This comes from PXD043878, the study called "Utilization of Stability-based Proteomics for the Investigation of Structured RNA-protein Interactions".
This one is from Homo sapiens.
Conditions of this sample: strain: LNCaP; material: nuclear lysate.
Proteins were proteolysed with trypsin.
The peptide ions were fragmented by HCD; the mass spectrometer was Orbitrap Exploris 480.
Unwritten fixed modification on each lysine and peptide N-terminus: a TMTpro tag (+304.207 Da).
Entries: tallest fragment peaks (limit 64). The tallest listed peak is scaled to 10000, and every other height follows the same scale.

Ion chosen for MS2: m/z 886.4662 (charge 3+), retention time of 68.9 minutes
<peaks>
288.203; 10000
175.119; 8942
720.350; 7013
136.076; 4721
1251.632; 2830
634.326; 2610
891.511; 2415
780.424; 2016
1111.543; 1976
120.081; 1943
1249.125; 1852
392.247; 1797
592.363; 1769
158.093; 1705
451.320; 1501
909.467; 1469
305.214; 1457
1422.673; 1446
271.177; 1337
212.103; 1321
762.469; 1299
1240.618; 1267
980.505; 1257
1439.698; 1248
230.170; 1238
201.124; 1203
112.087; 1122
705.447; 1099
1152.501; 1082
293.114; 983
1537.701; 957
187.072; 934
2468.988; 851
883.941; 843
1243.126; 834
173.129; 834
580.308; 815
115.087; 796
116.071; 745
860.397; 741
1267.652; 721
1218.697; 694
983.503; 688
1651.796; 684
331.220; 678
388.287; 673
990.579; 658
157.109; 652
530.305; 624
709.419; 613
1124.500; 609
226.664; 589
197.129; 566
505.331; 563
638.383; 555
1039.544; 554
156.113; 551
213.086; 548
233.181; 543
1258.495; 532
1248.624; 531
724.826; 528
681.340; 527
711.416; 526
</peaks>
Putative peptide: SLSLGEVLDGDRMAESLYEIR (confident)
Molecular formula: C108[13C]7H190N28[15N]2O39S
Calculated monoisotopic mass: 2656.3703 Da
Precursor error: +2.4 ppm
Intensity explained: 71%
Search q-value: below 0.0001
Protein's organism: Homo sapiens
Precursor neutral mass: 2656.377 Da
Residues the ladder does not order: L8-D9, G10-D11, S16-L17, Y18-E19
Ions assigned: imm R-NH3 = 112.09, imm Y = 136.08, y1-H2O = 157.11, y1-NH3 = 158.09, int(LS-CO) = 173.13, y1 = 175.12, int(GE) = 187.07, int(LS) = 201.12, y2-NH3 = 271.18, y2 = 288.20, int(YE) = 293.11, cleaved tag = 305.21, b1 = 392.25, b2 = 505.33, y4 = 580.31, b3 = 592.36, y10++ = 634.33, b4 = 705.45, y12++ = 720.35, b5 = 762.47, y6 = 780.42, y15++ = 883.94, b6 = 891.51, y7 = 909.47, y8 = 980.51, b7 = 990.58, b17++ = 1039.54, y9 = 1111.54, b9 = 1218.70, y10 = 1267.65, y12-NH3 = 1422.67, y12 = 1439.70, y13-NH3 = 1537.70